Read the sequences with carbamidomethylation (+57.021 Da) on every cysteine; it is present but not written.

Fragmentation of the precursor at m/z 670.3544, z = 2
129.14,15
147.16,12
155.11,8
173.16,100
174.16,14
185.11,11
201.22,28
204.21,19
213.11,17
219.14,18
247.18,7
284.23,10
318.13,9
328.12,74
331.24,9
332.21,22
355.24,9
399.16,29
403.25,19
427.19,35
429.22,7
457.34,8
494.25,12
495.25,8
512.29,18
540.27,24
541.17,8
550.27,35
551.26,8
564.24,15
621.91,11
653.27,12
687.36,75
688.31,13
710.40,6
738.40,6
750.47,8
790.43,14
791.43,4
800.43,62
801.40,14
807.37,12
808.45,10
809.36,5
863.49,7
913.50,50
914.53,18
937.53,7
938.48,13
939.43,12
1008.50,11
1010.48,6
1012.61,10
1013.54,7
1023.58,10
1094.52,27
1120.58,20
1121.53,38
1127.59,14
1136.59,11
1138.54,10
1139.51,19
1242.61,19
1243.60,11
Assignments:
y5 687.36
b3 328.12
y6 800.43
b8-H2O 913.50
y4 or b5 540.27
b8-H2O 13C 914.53
y1-H2O 129.14
y6 13C 801.40
y5 13C 688.31
y1 147.16
b6 653.27
y8 1012.61
y8 13C 1013.54
Matches:
1. VDLLVLFMM[Oxidation]DK: 45%
2. VDLLVLFM[Oxidation]MDK: 30%
3. VDLVLLFM[Oxidation]MDK: 15%
4. VLDLVLFM[Oxidation]MDK: 5%
Precursor neutral mass: 1338.694 Da

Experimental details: The sample was obtained from Danio rerio. The sample: material: extracellular vesicles. The peptides result from digestion with trypsin. Instrument: LTQ Orbitrap, HCD. The fragment scans are low resolution (about ±0.5 m/z).